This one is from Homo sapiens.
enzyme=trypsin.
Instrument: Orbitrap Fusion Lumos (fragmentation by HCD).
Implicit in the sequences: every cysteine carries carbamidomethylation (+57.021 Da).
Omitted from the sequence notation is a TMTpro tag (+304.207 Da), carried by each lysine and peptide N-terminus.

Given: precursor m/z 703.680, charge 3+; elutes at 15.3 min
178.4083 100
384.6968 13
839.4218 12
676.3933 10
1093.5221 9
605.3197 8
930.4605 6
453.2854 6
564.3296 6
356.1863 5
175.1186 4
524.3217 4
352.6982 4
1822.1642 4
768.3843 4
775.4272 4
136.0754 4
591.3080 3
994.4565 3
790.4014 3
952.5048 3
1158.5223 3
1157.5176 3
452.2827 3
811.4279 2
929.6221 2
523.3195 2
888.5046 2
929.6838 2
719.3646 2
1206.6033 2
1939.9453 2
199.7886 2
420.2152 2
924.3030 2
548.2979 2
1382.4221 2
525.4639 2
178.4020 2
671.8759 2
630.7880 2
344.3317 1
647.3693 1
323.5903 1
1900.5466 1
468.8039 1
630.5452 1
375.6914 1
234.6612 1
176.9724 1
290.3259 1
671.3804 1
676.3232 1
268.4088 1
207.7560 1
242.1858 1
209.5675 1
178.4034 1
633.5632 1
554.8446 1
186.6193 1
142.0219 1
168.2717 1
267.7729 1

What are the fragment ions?
175.1186 -> y1 +R, 591.3080 -> y5, 719.3646 -> y6 +Q, 790.4014 -> y7 +A, 994.4565 -> y9 +GM(+15.99), 1157.5176 -> y10 +Y, 564.3296 -> b3 +TTG, 768.3843 -> b5 +M(+15.99)G, 839.4218 -> b6 +A, 952.5048 -> b7 +I, 930.4605 -> y9-64, 1093.5221 -> y10-64, 1206.6033 -> y11-64, 647.3693 -> b4-64, 775.4272 -> b6-64, 888.5046 -> b7-64, 811.4279 -> a6, 136.0754 -> imm. Y, 1158.5223 -> y10 iso1

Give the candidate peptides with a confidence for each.
TTGM(+15.99)GAIYGM(+15.99)AQTTVDR
Estimated probability: 0.99

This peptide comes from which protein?
Sphingosine-1-phosphate lyase 1 (SGPL1, O95470), residues 519 to 535.

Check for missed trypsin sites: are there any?
Missed sites: 0.

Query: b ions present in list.
b3, b5, b6 and b7.